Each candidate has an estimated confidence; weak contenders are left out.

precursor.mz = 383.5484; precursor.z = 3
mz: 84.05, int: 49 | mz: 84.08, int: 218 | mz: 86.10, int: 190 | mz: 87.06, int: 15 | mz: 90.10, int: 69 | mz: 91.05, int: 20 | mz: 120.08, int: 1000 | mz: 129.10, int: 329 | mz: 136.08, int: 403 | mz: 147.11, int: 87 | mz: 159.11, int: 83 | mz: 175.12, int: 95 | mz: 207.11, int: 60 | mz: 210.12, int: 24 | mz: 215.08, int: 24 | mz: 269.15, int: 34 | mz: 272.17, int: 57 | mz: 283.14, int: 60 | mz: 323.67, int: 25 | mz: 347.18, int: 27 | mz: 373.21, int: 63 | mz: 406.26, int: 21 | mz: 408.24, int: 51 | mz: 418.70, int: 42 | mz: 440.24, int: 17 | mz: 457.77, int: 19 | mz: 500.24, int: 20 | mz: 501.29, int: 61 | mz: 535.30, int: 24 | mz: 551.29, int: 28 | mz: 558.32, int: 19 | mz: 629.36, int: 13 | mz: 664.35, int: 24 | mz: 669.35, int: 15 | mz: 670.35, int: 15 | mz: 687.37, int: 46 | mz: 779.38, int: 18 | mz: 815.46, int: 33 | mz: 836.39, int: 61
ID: FSVKEGKPEK (prob. 99%)
Theoretical neutral mass: 1147.6237 Da
Explained intensity: 60%
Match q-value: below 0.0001
Source protein: Structural maintenance of chromosomes flexible hinge domain-containing protein 1 (Smchd1, Q6P5D8)
Precursor neutral mass: 1147.623 Da
Order taken from the database: G6-K7, P8-E9
Peak annotations: 84.05 is imm(E-H2O), 84.08 is imm(K-NH3), 120.08 is imm(F), 129.10 is y1-H2O+, 147.11 is y1+, 207.11 is a2+, 373.21 is y3+, 408.24 is y7++, 457.77 is y8++, 501.29 is y9++, 558.32 is y5+, 669.35 is y6-H2O+, 670.35 is y6-NH3+, 687.37 is y6+, 815.46 is y7+

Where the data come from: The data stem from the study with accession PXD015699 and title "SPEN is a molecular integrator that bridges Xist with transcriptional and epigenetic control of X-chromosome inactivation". Sampled organism(s): Mus musculus. Recorded for this sample: material: nuclear extract; extract: GFP-trap immunoprecipitate. The proteins had been digested by trypsin. Fragmentation was carried out by HCD, with Q Exactive HF-X as the instrument.